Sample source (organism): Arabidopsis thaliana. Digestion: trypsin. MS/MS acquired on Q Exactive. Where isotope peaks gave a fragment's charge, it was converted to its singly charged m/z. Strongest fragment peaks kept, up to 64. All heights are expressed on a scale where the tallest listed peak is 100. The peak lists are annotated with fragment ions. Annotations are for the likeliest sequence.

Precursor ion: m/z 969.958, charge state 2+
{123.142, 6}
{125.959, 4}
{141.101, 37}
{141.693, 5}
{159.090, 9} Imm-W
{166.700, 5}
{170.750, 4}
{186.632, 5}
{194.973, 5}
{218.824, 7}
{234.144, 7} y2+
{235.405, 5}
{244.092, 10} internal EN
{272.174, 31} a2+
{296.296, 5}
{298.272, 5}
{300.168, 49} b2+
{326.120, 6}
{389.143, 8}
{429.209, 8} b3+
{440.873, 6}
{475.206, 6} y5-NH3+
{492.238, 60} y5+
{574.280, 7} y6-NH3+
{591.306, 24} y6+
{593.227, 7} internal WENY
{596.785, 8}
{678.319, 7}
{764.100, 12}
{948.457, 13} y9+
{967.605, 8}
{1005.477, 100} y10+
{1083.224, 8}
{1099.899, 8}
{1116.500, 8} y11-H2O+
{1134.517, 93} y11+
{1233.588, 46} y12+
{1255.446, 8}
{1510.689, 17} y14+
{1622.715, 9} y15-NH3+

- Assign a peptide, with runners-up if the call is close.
  IWENYVEGEEVVNGSSK - firm

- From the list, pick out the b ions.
  b2 and b3.

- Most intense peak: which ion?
  m/z 1005.477: y10+, the last 10 residues (GEEVVNGSSK), charge 1+.

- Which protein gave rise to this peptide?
  Ribonuclease TUDOR 2 (TSN2, Q9FLT0), residues 708 to 724 (shared; other genes: 1).

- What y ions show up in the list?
  y2, y5, y6, y9, y10, y11, y12 and y14.